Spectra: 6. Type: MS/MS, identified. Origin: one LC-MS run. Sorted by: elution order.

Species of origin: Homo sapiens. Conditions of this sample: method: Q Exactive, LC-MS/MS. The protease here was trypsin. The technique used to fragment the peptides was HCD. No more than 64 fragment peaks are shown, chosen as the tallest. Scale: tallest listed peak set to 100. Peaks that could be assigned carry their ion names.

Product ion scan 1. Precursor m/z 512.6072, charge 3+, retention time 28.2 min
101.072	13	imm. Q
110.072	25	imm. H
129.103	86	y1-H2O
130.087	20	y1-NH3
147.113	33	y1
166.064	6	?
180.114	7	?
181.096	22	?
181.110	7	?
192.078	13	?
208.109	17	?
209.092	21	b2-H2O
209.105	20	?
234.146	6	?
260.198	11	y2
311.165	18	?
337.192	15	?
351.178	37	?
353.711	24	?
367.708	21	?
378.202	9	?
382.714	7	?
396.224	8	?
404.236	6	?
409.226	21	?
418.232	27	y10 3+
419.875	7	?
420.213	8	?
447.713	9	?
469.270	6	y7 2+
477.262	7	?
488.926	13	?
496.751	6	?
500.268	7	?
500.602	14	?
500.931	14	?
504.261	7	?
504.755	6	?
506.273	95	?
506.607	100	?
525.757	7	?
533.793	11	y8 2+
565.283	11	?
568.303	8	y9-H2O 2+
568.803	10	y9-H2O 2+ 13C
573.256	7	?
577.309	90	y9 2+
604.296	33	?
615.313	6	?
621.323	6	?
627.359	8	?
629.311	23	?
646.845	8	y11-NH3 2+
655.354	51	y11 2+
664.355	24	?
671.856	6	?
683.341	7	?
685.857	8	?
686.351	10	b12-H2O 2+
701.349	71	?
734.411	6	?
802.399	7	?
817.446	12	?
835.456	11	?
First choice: Q(deam)PGVSEQQRHQLK, highly likely, 90%
Bond coverage: 7 of 12 | Protein: Metastasis-associated protein MTA2 (MTA2, O94776) | Species: Homo sapiens
Probable co-eluting peptide: AHQRQLTPPEGSSK, 3+, precursor 512.60. Ions: 209.11 (b2); 234.15 (y2); 378.20 (y4); 604.30 (y6); 621.32 (b5); 701.35 (y7); 734.41 (b6); 802.40 (y8); 835.46 (b7)

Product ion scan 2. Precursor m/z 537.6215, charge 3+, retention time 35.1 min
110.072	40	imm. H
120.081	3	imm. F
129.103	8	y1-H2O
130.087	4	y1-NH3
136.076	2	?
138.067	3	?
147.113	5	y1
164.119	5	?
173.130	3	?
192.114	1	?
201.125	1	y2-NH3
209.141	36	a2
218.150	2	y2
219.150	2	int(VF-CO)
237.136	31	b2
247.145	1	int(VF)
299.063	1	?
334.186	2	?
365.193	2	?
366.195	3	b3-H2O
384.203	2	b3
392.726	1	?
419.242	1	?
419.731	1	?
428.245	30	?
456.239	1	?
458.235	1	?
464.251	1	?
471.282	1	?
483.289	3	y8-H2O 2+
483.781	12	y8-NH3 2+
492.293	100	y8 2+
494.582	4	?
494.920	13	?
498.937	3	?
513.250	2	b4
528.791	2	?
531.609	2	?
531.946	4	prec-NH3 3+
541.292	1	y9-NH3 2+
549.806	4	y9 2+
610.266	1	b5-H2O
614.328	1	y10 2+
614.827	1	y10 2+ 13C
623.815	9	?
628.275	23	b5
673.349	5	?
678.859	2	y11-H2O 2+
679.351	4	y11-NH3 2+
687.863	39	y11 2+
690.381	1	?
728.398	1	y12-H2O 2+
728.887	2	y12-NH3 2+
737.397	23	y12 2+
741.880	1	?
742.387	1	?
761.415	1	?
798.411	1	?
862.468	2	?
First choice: HVFEDPQRREVAK, almost certain, 99%
Bond coverage: 7 of 12 | Protein: Retrotransposon-derived protein PEG10 (PEG10, Q86TG7) | Species: Homo sapiens

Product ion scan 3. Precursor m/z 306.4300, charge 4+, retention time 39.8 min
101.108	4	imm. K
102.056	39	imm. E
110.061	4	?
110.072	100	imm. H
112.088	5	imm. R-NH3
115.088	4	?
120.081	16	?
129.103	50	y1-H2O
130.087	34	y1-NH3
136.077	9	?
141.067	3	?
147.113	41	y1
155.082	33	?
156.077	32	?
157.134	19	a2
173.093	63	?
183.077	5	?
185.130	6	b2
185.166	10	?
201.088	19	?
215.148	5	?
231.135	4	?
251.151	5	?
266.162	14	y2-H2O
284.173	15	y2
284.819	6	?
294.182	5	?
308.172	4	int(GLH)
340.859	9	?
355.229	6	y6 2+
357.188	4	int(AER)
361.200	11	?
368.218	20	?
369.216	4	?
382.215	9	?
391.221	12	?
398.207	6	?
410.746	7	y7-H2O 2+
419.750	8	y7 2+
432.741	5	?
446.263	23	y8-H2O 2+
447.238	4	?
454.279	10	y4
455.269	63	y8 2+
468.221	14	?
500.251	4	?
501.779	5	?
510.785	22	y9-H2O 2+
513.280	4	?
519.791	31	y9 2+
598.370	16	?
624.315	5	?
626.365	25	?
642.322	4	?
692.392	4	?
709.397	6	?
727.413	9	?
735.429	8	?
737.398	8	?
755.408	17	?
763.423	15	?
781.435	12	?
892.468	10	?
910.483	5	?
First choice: LAEAERVGLHK, almost certain, 99%
Bond coverage: 7 of 10 | Protein: DNA topoisomerase 2-alpha (TOP2A, P11388) | Species: Homo sapiens

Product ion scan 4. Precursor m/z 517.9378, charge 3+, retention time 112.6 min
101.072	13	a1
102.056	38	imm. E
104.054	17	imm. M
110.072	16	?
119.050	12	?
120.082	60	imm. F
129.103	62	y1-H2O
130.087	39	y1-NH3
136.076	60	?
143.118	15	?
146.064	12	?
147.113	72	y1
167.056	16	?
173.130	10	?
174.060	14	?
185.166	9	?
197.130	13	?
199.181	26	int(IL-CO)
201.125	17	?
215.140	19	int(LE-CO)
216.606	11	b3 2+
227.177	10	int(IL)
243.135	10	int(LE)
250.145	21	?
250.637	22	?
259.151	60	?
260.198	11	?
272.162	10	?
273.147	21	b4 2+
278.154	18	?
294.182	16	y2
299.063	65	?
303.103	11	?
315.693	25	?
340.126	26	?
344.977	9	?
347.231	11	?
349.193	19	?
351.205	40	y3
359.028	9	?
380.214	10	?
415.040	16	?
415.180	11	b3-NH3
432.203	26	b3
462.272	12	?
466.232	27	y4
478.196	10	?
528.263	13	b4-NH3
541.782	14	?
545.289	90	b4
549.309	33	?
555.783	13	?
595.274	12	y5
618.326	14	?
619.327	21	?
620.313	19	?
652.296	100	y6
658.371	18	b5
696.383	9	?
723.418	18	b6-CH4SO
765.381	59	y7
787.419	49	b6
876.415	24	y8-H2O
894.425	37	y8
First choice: QRM(ox)ILELGEDGFK, almost certain, 99%
Bond coverage: 10 of 12 | Protein: Mitochondrial genome maintenance exonuclease 1 (MGME1, Q9BQP7) | Species: Homo sapiens

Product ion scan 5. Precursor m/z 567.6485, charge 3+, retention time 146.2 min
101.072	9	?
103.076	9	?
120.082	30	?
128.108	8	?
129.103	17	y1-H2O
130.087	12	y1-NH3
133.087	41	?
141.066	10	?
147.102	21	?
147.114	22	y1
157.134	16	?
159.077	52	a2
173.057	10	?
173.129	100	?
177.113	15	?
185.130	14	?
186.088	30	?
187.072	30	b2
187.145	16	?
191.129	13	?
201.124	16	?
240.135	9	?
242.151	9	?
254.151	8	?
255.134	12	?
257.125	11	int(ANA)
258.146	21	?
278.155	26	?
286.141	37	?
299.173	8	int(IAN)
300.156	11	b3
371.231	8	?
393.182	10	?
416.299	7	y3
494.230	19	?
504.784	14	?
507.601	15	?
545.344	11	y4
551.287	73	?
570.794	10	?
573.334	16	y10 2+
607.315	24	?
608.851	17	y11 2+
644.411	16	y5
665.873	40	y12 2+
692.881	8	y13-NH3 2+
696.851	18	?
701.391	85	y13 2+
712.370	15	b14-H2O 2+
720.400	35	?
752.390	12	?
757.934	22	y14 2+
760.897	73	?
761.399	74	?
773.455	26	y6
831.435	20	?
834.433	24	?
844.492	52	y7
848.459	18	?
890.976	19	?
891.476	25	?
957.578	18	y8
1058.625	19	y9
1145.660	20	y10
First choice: N(deam)AIANASTLAEVERLK, almost certain, 99%
Bond coverage: 13 of 15 | Protein: U2 small nuclear ribonucleoprotein A' (SNRPA1, P09661) | Species: Homo sapiens

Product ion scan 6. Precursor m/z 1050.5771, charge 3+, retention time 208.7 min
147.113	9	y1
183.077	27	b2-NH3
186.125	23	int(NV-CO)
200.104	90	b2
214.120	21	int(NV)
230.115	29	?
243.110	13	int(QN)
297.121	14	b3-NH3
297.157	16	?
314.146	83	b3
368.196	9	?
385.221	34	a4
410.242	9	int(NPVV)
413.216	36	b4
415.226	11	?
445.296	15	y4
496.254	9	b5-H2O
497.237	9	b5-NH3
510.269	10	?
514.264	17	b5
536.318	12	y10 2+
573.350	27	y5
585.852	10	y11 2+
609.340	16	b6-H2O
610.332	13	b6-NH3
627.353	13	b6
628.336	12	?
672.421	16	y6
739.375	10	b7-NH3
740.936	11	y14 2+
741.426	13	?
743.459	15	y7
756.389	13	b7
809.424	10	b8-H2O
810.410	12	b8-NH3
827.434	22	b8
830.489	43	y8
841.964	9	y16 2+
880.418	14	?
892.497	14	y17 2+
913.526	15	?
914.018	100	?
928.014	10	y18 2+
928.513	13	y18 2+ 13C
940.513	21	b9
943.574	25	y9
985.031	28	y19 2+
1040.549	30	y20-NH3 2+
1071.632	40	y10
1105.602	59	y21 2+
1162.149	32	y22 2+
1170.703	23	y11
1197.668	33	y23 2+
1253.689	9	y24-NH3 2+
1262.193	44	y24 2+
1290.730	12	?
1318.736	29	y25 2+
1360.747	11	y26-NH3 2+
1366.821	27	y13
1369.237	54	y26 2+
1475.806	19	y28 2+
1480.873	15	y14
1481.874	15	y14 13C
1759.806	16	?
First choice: AQNVTLEAILQNATSDNPVVQLSAVQAARK, almost certain, 99%
Bond coverage: 23 of 29 | Protein: Importin subunit alpha-4 (KPNA3, O00505) | Species: Homo sapiens